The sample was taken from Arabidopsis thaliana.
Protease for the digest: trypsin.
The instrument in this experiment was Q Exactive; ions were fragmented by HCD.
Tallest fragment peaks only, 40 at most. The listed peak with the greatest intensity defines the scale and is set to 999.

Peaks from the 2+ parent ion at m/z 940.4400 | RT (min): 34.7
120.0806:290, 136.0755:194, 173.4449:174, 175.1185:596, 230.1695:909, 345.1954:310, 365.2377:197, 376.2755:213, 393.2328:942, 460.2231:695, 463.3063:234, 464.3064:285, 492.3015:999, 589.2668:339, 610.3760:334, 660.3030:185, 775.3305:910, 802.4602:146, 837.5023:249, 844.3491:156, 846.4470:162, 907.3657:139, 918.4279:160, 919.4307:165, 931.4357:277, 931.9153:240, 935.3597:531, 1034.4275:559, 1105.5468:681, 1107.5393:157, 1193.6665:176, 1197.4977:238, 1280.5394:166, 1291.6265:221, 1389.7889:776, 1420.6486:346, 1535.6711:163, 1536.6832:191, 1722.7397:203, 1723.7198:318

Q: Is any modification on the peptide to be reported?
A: Yes, it is modified: a TMT 6/10/11-plex tag on the N-terminus and carbamidomethylation on C6.

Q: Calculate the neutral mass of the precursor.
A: 1878.865 Da, found by subtracting 1.00728 from the m/z and multiplying the difference by 2.

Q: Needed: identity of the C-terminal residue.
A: R = arginine.

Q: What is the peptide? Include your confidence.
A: [TMT6plex]-DDEADC[Carbamidomethyl]VYTFFLR
Probability correct: 99%
Close rivals: none close

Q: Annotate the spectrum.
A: y1 at 175.12 | y6 at 846.45 | y8 at 1105.55 | y10 at 1291.63 | y11 at 1420.65 | y12 at 1535.67 | b1 at 345.20 | b2 at 460.22 | b3 at 589.27 | b4 at 660.30 | b5 at 775.33 | b6 at 935.36 | b7 at 1034.43 | b8 at 1197.50 | b9-18 at 1280.54 | a6 at 907.37 | precursor-18^2+ at 931.44 | precursor-17^2+ at 931.92 | immonium F at 120.08 | immonium Y at 136.08 | tag ion at 230.17 | y12 13C at 1536.68